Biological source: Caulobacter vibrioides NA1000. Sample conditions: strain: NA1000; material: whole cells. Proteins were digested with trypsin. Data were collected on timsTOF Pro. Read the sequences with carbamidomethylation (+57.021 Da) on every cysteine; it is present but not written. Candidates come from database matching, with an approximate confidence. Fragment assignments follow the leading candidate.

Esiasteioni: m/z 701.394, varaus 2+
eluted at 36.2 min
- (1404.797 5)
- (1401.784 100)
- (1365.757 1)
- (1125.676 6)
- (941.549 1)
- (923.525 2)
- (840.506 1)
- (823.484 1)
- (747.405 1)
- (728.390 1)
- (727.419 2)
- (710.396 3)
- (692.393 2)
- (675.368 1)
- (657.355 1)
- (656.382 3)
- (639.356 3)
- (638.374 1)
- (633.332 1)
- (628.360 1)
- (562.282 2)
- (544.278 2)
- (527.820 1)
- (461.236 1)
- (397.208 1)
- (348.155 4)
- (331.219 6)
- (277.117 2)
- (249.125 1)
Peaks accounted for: 249.125 (a_2); 277.117 (b_2); 331.219 (y_2); 348.155 (b_3); 397.208 (internal APID); 461.236 (b_4); 527.820 (y_9^2); 544.278 (b_5-H2O); 562.282 (b_5); 638.374 (y_5-H2O); 639.356 (y_5-NH3); 656.382 (y_5); 657.355 (b_6-H2O); 675.368 (b_6); 692.393 (precursor-H2O^2); 710.396 (y_6-NH3); 727.419 (y_6); 728.390 (b_7-H2O); 823.484 (y_7-NH3); 840.506 (y_7); 941.549 (y_8); 1125.676 (y_10); 1401.784 (precursor)
Assignment: FEALTLAPIDRR (almost certain)
Mods: none; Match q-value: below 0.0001; Order not shown by the fragments: F1-E2, P8-D10